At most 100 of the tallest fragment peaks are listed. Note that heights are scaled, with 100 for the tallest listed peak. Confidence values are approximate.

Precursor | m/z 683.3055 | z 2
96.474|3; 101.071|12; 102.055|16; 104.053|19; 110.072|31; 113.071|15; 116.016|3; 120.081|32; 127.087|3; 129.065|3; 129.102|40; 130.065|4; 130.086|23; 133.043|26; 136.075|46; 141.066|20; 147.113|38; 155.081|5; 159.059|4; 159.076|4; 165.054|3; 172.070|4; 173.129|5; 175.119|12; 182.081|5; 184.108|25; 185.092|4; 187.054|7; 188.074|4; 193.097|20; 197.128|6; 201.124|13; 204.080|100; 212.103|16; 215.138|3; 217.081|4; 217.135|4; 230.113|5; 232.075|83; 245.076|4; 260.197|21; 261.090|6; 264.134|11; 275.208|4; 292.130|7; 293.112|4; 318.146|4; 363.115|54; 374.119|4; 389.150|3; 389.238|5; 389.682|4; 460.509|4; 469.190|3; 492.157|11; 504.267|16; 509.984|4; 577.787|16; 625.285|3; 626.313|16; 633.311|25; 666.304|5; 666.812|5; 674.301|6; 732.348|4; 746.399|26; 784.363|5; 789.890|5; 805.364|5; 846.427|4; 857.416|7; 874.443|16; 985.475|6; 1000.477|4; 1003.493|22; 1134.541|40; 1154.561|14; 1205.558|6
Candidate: C[Carbamidomethyl]AMEQIEDEIK
Confidence in the match: 99%
Not ruled out: none
Formula: C55H92N14O22S2
Error: +0.9 ppm
Matched intensity: 59%
Bond coverage: 10 of 10
Protein match: Threonine--tRNA ligase 1, cytoplasmic (TARS1, P26639)
Residues: 467-477
Taxon: Homo sapiens
Precursor neutral mass: 1364.596 Da
Peaks accounted for: Q immonium 101.07, E immonium 102.06, M immonium 104.05, y1-H2O 129.10, y1-NH3 130.09, a1 133.04, y1 147.11, a2 204.08, internal ED-CO 217.08, b2 232.08, internal ED 245.08, y2 260.20, internal ME 261.09, b3 363.12, internal EDE 374.12, internal MEQ 389.15, y3 389.24, b4 492.16, y4 504.27, y5 633.31, p-H2O++ 674.30, y6 746.40, y7-NH3 857.42, y7 874.44, y8-H2O 985.48, y8 1003.49, y9 1134.54, y10 1205.56

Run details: Derived from Homo sapiens. Experimental condition: strain: LoVo. Fragmentation was carried out by HCD.